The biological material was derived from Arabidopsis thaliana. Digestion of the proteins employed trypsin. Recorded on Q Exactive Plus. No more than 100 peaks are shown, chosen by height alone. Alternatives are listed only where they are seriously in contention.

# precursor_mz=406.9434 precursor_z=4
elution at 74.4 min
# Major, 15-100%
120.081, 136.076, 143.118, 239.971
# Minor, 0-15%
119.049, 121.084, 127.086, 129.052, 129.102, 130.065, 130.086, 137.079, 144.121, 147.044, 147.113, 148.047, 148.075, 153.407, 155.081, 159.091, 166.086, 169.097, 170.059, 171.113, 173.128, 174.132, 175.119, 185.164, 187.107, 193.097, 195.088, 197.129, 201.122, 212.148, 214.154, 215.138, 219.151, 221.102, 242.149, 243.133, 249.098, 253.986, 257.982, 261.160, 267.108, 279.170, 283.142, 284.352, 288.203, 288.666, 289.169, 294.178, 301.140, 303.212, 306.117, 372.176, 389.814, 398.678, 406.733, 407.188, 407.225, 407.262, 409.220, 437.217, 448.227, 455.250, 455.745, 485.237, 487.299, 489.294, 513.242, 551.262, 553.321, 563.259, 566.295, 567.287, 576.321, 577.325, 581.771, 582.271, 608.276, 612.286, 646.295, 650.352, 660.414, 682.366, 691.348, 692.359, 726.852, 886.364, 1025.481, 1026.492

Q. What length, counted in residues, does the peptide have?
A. 14 residues in total.

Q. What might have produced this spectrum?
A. YGIEHGGGYDSWRK - 99%

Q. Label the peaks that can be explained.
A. 129.102 is y1-H2O; 130.086 is y1-NH3; 136.076 is imm Y; 137.079 is imm Y M+1; 147.113 is y1; 159.091 is imm W; 193.097 is a2; 288.666 is y4++; 289.169 is y4++ M+1; 303.212 is y2; 437.217 is GIEH internal; 489.294 is y3; 513.242 is y9++; 576.321 is y4; 577.325 is y4 M+1; 581.771 is y10++; 582.271 is y10++ M+1; 646.295 is y11++; 691.348 is y5; 1025.481 is y9; 1026.492 is y9 M+1

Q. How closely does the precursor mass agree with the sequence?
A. The m/z should be 406.9430 in theory, so the error is +0.9 ppm.

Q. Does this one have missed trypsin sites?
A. Missed after R13; count 1.

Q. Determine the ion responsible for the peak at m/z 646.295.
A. At m/z 646.295: y11++, corresponding to the last 11 residues (EHGGGYDSWRK), charge 2+.

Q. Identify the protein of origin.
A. Acetyl-CoA carboxylase 1 (ACC1, Q38970), residues 395 to 408; the same sequence is also encoded elsewhere (other genes: 3).